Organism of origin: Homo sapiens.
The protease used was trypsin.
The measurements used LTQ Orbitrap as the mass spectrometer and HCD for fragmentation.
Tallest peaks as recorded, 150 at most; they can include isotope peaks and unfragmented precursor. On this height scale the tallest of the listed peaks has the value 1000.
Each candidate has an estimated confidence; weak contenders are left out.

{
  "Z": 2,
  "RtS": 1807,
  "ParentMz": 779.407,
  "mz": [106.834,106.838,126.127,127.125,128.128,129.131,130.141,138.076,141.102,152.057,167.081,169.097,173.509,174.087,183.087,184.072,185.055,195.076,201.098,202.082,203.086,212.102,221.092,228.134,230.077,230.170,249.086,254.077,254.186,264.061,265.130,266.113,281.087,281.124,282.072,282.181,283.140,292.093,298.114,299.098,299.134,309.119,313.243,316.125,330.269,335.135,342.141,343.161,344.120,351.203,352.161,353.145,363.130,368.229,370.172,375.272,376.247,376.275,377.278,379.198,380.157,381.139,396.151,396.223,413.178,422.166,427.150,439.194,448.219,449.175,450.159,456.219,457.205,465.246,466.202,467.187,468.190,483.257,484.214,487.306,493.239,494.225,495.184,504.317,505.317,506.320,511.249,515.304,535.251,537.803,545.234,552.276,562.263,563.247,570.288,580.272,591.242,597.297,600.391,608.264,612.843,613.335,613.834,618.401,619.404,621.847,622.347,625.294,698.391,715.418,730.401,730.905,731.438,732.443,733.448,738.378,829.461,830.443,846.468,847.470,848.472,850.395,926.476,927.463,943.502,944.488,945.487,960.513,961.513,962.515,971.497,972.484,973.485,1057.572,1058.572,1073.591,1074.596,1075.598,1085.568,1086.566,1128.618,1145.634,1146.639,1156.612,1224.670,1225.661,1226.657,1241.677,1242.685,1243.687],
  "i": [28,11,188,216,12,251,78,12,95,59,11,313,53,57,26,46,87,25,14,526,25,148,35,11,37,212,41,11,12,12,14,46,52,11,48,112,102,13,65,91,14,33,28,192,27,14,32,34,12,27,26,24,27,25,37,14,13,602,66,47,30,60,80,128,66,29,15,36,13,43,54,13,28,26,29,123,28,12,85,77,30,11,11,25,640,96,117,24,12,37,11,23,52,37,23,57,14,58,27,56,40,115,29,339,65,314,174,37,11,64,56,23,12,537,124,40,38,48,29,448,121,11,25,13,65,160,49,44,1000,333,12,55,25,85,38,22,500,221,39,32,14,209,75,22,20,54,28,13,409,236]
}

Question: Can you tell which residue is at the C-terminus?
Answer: K = lysine.

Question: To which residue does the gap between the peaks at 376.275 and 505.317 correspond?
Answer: The spacing of 129.042 matches glutamate (E), whose residue mass is 129.043.

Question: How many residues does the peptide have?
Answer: 12 amino acid residues.

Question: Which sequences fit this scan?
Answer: {"NSNPALNDNLEK[+229.1629]": 0.99}

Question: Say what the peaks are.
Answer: 376.275 is y1, 505.317 is y2, 618.401 is y3, 732.443 is y4, 847.470 is y5, 961.513 is y6, 1074.596 is y7, 537.803 is y7 2+, 1145.634 is y8, 1242.685 is y9, 621.847 is y9 2+, 202.082 is b2, 316.125 is b3, 413.178 is b4, 484.214 is b5, 597.297 is b6, 487.306 is y2-H2O, 600.391 is y3-H2O, 715.418 is y4-NH3, 829.461 is y5-H2O, 830.443 is y5-NH3, 943.502 is y6-H2O, 944.488 is y6-NH3, 1057.572 is y7-NH3, 1224.670 is y9-H2O, 1225.661 is y9-NH3, 612.843 is y9-H2O 2+, 613.335 is y9-NH3 2+, 184.072 is b2-H2O, 185.055 is b2-NH3, 298.114 is b3-H2O, 299.098 is b3-NH3, 396.151 is b4-NH3, 466.202 is b5-H2O, 467.187 is b5-NH3, 580.272 is b6-NH3, 174.087 is a2, 456.219 is a5, 141.102 is int(PA-CO), 169.097 is int(PA), 212.102 is int(NP), 228.134 is int(LN), 230.077 is int(ND), 281.124 is int(SNP-H2O), 282.181 is int(PAL), 283.140 is int(NPA), 299.134 is int(SNP), 343.161 is int(LND), 344.120 is int(NDN), 370.172 is int(SNPA), 396.223 is int(NPAL), 457.205 is int(LNDN), 511.249 is int(PALND), 625.294 is int(PALNDN), 230.170 is intact tag, 126.127 is tag reporter, 127.125 is tag reporter, 128.128 is tag reporter, 129.131 is tag reporter, 130.141 is tag reporter, 203.086 is b2 M+1, 377.278 is y1 M+1, 468.190 is b5-NH3 M+1, 506.320 is y2 M+1, 613.834 is y9-NH3 2+ M+1, 619.404 is y3 M+1, 622.347 is y9 2+ M+1, 733.448 is y4 M+1, 848.472 is y5 M+1, 945.487 is y6-NH3 M+1, 962.515 is y6 M+1, 1058.572 is y7-NH3 M+1, 1075.598 is y7 M+1, 1146.639 is y8 M+1, 1226.657 is y9-NH3 M+1, 1243.687 is y9 M+1

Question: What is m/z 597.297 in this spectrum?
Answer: The peak at m/z 597.297 is assigned to b6, which represents the first 6 residues (NSNPAL), charge 1+.

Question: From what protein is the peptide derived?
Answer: Chloride intracellular channel protein 1 (CLIC1, O00299), residues 120 to 131.

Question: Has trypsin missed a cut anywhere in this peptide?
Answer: No missed cleavages.